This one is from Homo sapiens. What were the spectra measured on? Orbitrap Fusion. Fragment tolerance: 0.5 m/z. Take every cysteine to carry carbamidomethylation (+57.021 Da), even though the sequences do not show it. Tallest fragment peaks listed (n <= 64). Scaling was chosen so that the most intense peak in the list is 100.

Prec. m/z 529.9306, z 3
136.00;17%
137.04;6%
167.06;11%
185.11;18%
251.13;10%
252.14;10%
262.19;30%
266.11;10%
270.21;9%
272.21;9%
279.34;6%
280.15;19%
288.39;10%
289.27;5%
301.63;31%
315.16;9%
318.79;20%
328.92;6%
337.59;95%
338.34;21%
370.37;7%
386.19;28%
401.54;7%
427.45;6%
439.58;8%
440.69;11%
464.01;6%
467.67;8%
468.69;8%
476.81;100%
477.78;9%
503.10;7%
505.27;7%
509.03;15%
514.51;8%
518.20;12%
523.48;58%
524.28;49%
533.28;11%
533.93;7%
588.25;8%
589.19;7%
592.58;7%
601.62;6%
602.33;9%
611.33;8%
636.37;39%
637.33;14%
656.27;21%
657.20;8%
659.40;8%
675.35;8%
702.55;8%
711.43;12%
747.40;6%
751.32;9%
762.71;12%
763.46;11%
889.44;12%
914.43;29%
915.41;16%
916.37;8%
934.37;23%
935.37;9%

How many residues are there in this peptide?
Length: 12 residues.

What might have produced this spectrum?
R[Label:13C(6)15N(4)]R[Label:13C(6)15N(4)]PEDYDIHNSR[Label:13C(6)15N(4)]
Confidence: 99%

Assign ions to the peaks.
ion	m/z
b7(2+)	476.81
b5(2+)	337.59
y5	636.37
y4(2+)	262.19
y7	914.43
y3	386.19
b5-18	656.27
b4(2+) or b6(3+)	280.15
y1	185.11
imm Y	136.00
y7 iso1	915.41
y5 iso1	637.33
y11(2+)	711.43
b8(2+)	533.28
b2(2+) or y1-18	167.06
y6(3+)	251.13
y2	272.21
y6	751.32
b2-18	315.16
b7-18(2+)	467.67
b11(2+) or y11-18(2+)	702.55
b5-18 iso1	657.20
y4-18	505.27